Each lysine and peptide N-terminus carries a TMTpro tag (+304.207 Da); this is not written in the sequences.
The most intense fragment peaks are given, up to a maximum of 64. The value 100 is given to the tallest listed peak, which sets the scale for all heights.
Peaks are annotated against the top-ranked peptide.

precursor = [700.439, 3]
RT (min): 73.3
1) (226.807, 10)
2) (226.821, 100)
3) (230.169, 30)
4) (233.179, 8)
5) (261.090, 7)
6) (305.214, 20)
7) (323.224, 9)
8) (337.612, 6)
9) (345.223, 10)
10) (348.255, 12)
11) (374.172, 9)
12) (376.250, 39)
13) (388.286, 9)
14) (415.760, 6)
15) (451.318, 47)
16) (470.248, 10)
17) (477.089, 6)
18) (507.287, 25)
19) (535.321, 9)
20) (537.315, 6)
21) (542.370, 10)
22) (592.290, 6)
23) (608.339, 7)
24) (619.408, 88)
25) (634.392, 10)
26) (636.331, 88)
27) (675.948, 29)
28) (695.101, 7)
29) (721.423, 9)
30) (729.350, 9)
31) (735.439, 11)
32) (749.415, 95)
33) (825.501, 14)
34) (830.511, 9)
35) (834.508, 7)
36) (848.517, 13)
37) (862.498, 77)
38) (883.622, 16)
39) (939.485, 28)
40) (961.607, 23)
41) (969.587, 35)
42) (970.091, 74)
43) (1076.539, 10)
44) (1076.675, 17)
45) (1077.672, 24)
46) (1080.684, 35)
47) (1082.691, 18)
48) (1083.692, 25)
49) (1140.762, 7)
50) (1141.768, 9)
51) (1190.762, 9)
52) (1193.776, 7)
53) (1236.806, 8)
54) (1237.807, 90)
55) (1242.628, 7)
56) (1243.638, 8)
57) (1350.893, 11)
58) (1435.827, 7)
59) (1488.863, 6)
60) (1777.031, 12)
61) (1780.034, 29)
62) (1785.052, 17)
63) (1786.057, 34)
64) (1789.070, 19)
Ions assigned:
m/z 451.32: y1
m/z 883.62: y2
m/z 542.37: y4^2+
m/z 1140.76: y5
m/z 1237.81: y6
m/z 619.41: y6^2+
m/z 1350.89: y7
m/z 675.95: y7^2+
m/z 376.25: b1
m/z 507.29: b2
m/z 636.33: b3
m/z 749.42: b4
m/z 862.50: b5
m/z 348.26: a1
m/z 608.34: a3
m/z 721.42: a4
m/z 834.51: a5
m/z 261.09: internal-ME
m/z 374.17: internal-MEI
m/z 305.21: intact tag
m/z 1141.77: y5 isotope
Peptide: AMEILPGSLKK (confident)
PTMs: only the fixed ones
Molecular formula: C77[13C]21H170N16[15N]6O24S
Cleavages seen: 9 of 10
From protein: Predicted Zn-dependent protease (Bd0699, Q6MPY9)
Position in protein: 349-359
Taxon: Bdellovibrio bacteriovorus
Observed mass: 2098.295 Da
Stretches of unproven order: S8-L9

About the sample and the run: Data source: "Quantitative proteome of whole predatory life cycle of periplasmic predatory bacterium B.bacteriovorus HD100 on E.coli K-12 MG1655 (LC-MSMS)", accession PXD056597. Taxon: Bdellovibrio bacteriovorus HD100. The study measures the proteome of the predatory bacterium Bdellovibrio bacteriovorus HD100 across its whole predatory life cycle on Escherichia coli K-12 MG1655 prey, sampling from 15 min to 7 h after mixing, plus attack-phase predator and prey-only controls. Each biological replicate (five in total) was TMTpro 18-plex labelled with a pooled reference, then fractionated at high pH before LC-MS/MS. Conditions of this sample: strain: HD100 and K-12 MG1655; material: cell pellet; genotype: wild type; medium: Ca/HEPES buffer. Digestion of the proteins employed trypsin. Instrument for these spectra: Orbitrap Fusion Lumos.